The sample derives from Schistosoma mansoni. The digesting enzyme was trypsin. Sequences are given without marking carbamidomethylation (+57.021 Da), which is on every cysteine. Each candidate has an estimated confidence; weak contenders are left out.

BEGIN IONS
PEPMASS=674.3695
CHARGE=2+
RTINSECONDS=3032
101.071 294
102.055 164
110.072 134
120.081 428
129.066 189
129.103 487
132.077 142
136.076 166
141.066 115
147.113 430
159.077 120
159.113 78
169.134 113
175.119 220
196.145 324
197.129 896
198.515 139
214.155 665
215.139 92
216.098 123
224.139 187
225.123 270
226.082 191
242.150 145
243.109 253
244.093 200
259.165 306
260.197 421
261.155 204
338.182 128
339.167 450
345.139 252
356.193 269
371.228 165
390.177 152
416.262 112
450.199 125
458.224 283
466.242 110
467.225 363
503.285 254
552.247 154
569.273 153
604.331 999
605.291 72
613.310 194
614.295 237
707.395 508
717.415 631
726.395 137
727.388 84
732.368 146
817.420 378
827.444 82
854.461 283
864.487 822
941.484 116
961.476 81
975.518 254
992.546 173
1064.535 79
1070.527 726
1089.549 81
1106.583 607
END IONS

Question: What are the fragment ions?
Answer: y5 = 604.331, int. LT-H2O = 197.129, y7 = 864.487, b9-H2O = 1070.527, a2 = 214.155, y6 = 717.415, y9 = 1106.583, y1-H2O = 129.103, b3-NH3 = 339.167, y1 = 147.113, imm. F = 120.081, y2 = 260.197, b4-NH3 = 467.225, a1 = 101.071, int. LTNE = 458.224, b2-NH3 = 225.123, b3 = 356.193, y4 = 503.285, y8-NH3 = 975.518, int. NQ = 243.109, int. TNE = 345.139, b5-NH3 = 614.295, int. NE = 244.093, b5-H2O = 613.310, int. NE-H2O = 226.082, b2-H2O = 224.139, y8 = 992.546, y3-H2O = 371.228, imm. E = 102.055, int. NQF = 390.177, b2 = 242.150, b6-H2O = 726.395, b3-H2O = 338.182, int. TN = 216.098, b8-H2O = 941.484, b4-H2O = 466.242, int. LT = 215.139, b7-H2O = 827.444, y9-NH3 = 1089.549

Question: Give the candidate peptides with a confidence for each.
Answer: QLNQFLTNEIK [confident]
Another precursor seems to contribute: FRDLVADLQTQNSDLQR/3 at m/z 673.68, with y1 = 175.119, y3 = 416.262, y6 = 732.368, b7 = 817.420, y8 = 961.476